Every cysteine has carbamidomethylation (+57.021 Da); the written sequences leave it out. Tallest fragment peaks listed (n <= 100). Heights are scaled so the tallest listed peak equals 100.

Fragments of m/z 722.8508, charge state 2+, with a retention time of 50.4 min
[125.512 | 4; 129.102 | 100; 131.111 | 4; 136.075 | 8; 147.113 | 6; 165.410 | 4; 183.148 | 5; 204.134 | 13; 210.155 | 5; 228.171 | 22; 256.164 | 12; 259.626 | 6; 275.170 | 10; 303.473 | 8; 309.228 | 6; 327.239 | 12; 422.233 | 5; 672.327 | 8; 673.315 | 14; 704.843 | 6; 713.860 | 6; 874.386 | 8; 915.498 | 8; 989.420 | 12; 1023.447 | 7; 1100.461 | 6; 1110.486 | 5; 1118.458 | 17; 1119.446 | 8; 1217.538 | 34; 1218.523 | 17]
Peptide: VKVEDSDSYFAGK (very high, 99%)
Mods: none
Chemical formula: C64H97N15O23
Mass error: -0.8 ppm
Matched intensity: 75%
Backbone bonds with an ion: 10 of 12
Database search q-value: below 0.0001
Protein match: DNA ligase (ligA, A0ABN3Z7M8)
Taxon: Bacillus atrophaeus
Measured neutral mass: 1443.687 Da
Order taken from the database: S6-D7, S8-Y9
Ion assignments: y1-H2O at 129.102, immonium Y at 136.075, y1 at 147.113, y2 at 204.134, b2 at 228.171, y3 at 275.170, b3-H2O at 309.228, b3 at 327.239, y4 at 422.233, y6 at 672.327, y12++ at 673.315, y8 at 874.386, y9 at 989.420, b9 at 1023.447, y10-H2O at 1100.461, y10 at 1118.458, y11 at 1217.538

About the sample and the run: The biological material was derived from Bacillus atrophaeus ATCC 9372. The sample: strain: ATCC 9372; material: spores; extract: SDS-PAGE single band, trypsin digest. Proteolytic enzyme: trypsin. MS instrument: Q Exactive HF.